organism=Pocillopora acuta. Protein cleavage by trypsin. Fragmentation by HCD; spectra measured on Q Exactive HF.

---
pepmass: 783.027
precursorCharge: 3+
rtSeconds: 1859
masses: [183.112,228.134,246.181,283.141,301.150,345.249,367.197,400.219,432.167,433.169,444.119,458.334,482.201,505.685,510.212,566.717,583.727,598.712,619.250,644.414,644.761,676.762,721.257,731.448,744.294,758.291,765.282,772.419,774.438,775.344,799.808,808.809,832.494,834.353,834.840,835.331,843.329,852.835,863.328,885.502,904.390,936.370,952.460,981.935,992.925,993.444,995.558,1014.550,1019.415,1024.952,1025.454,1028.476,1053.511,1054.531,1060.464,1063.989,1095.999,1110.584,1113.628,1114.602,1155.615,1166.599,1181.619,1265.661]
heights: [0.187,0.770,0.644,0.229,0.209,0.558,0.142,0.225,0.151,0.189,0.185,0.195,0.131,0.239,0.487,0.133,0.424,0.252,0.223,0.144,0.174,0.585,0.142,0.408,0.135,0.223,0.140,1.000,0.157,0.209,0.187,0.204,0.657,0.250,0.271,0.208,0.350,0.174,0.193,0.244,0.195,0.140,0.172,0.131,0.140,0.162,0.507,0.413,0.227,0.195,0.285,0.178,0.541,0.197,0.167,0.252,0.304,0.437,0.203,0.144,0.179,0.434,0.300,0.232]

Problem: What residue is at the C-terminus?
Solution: K = lysine.

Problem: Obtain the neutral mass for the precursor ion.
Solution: The calculation (m/z − 1.00728) × 3 returns 2346.059 Da.

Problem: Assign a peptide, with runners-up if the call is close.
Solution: GVAASHDHEDM[+15.9949]ADYTSWIVVK
Match confidence: high

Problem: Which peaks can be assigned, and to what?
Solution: 246.181 (y_2 +VK), 345.249 (y_3 +V), 458.334 (y_4 +I), 644.414 (y_5 +W), 731.448 (y_6 +S), 832.494 (y_7 +T), 995.558 (y_8 +Y), 1110.584 (y_9 +D), 1181.619 (y_10 +A), 1024.952 (y_17^2), 1060.464 (y_18^2 +A), 1095.999 (y_19^2 +A), 228.134 (b_3 +GVA), 775.344 (b_8), 904.390 (b_9 +E), 1019.415 (b_10 +D), 510.212 (b_10^2), 583.727 (b_11^2 +M[+15.9949]), 619.250 (b_12^2 +A), 676.762 (b_13^2 +D), 758.291 (b_14^2 +Y), 808.809 (b_15^2 +T), 1028.476 (y_18-CH4SO^2), 1063.989 (y_19-CH4SO^2), 799.808 (b_15-H2O^2), 843.329 (b_16-H2O^2), 936.370 (b_17-H2O^2), 1025.454 (y_17^2+i)

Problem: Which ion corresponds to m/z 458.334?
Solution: m/z 458.334, ion y_4, the last 4 residues (IVVK), charge 1+.

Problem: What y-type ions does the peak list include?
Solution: y2, y3, y4, y5, y6, y7, y8, y9, y10, y17, y18 and y19.